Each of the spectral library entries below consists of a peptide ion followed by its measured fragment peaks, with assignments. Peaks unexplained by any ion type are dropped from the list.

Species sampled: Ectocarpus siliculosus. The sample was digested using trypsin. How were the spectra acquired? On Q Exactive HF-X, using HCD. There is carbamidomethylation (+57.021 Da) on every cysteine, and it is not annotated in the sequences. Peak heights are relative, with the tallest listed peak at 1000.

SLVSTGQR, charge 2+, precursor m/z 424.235
60.045 ... 28 = a1
72.082 ... 372 = imm(V)
74.061 ... 99 = imm(T)
84.045 ... 38 = imm(Q-NH3)
86.097 ... 1000 = imm(L/I)
101.071 ... 60 = imm(Q)
112.087 ... 48 = imm(R-NH3)
158.093 ... 84 = y1-NH3
173.129 ... 912 = a2
175.119 ... 301 = y1
201.124 ... 526 = b2
343.172 ... 24 = y3-NH3
360.198 ... 88 = y3
461.249 ... 101 = y4
548.280 ... 423 = y5
647.347 ... 261 = y6
Chance of being right: 99%

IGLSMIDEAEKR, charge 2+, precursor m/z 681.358
102.055 ... 149 = imm(E)
104.053 ... 96 = imm(M)
143.118 ... 418 = a2
171.113 ... 746 = b2
175.119 ... 744 = y1
240.135 ... 192 = internal GLS-H2O
258.144 ... 350 = internal GLS
284.196 ... 222 = b3
303.214 ... 385 = y2
343.234 ... 87 = a4
353.220 ... 191 = b4-H2O
371.229 ... 339 = b4
389.183 ... 174 = internal GLSM
422.212 ... 77 = y7-NH3++
430.728 ... 93 = y7++
432.257 ... 79 = y3
474.275 ... 128 = a5
484.259 ... 158 = b5-H2O
496.247 ... 151 = y8++
502.270 ... 199 = b5
503.294 ... 227 = y4
539.763 ... 529 = y9++
596.308 ... 276 = y10++
624.817 ... 507 = y11++
632.338 ... 377 = y5
672.348 ... 194 = precursor-H2O++
747.363 ... 1000 = y6
860.447 ... 831 = y7
991.486 ... 556 = y8
1078.519 ... 776 = y9
1191.609 ... 106 = y10
1248.629 ... 201 = y11
Chance of being right: 99%

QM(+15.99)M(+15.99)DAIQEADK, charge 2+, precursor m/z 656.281
101.071 ... 241 = a1
102.055 ... 201 = imm(E)
129.102 ... 734 = y1-H2O
130.087 ... 337 = y1-NH3
147.113 ... 889 = y1
212.103 ... 91 = b2-CH4SO
244.129 ... 92 = y2-H2O
259.074 ... 498 = b2-NH3
262.139 ... 500 = y2
276.101 ... 195 = b2
333.177 ... 551 = y3
334.106 ... 156 = internal M(+15.99)DA
406.111 ... 247 = b3-NH3
444.211 ... 156 = y4-H2O
462.221 ... 520 = y4
518.734 ... 180 = y9++
521.135 ... 801 = b4-NH3
572.265 ... 232 = y5-H2O
573.254 ... 339 = y5-NH3
590.279 ... 775 = y5
591.182 ... 104 = b5-H2O
647.270 ... 1000 = precursor-H2O++
703.361 ... 541 = y6
705.264 ... 96 = b6-NH3
774.397 ... 449 = y7
889.430 ... 419 = y8
1036.457 ... 255 = y9
Chance of being right: 99%

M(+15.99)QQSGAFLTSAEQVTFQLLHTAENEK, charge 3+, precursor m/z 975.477
212.104 ... 99 = b2-CH4SO
259.074 ... 124 = b2-NH3
276.102 ... 429 = b2
340.161 ... 118 = b3-CH4SO
390.199 ... 114 = y3
404.159 ... 242 = b3
439.196 ... 133 = internal HTAE
491.189 ... 84 = b4
519.244 ... 79 = y4
590.277 ... 129 = y5
691.326 ... 182 = y6
756.405 ... 1000 = y13-H2O++
828.386 ... 334 = y7
929.472 ... 74 = y16++
941.473 ... 180 = y8
972.989 ... 89 = y17++
1023.513 ... 192 = y18++
1054.554 ... 150 = y9
1080.057 ... 156 = y19++
1153.593 ... 216 = y20++
1182.612 ... 152 = y10
1217.630 ... 122 = y22++
1252.624 ... 80 = y23-NH3++
1261.139 ... 169 = y23++
1316.661 ... 123 = y24-NH3++
1325.167 ... 84 = y24++
1329.677 ... 184 = y11
1430.729 ... 330 = y12
1511.802 ... 231 = y13-H2O
1529.802 ... 130 = y13
Chance of being right: 99%